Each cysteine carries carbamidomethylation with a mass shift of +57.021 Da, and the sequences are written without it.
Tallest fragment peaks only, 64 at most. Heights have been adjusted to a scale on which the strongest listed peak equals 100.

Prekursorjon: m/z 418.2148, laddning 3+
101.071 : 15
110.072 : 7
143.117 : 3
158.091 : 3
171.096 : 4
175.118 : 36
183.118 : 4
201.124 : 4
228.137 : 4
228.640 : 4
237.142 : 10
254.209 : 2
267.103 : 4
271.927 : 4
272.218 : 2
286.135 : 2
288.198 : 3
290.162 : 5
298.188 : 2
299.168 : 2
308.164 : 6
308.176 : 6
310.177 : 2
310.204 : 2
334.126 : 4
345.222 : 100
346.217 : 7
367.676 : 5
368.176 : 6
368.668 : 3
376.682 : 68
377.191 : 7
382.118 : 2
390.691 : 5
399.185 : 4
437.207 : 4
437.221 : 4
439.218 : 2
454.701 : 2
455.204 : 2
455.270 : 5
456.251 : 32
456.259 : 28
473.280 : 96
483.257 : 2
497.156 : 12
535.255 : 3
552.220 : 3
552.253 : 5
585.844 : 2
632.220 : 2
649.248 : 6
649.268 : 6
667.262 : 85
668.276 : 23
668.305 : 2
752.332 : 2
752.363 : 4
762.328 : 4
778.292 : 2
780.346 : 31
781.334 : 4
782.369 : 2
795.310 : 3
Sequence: GLHEDDIQGIR, 99%
Monoisotopic mass: 1251.6208 Da; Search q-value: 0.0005; Neutral mass: 1251.623 Da; Residues whose order the peaks leave open: G1-H3
Peak annotations: 101.071 = immonium Q; 110.072 = immonium H; 143.117 = a(2); 158.091 = y(1)-17; 175.118 = y(1); 228.640 = y(4)-17(2+); 237.142 = y(4)(2+); 267.103 = internal HE; 288.198 = y(2); 290.162 = b(3)-18; 299.168 = internal IQG; 308.176 = b(3); 334.126 = b(6)(2+); 345.222 = y(3); 390.691 = b(7)(2+); 437.221 = b(4); 454.701 = b(8)(2+); 455.204 = b(8)(2+) 13C; 455.270 = y(4)-18; 456.259 = y(4)-17; 473.280 = y(4); 497.156 = internal HEDD; 552.253 = b(5); 649.248 = b(6)-18; 667.262 = b(6); 668.276 = b(6) 13C; 762.328 = b(7)-18; 780.346 = b(7)

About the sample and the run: The biological material was derived from Vitis vinifera. The study optimises a vacuum-infiltration-centrifugation method to extract apoplastic fluid from grapevine leaves for simultaneous proteome and metabolome profiling. Two cultivars, Trincadeira and Regent, were sampled from clonal plants. Proteins were fractionated by 1D gel and digested in-gel. Recorded for this sample: material: leaf apoplastic fluid; extract: apoplastic proteins, methanol/ammonium acetate precipitated, in-gel trypsin digest. The enzyme used for digestion was trypsin. Run on TripleTOF 6600.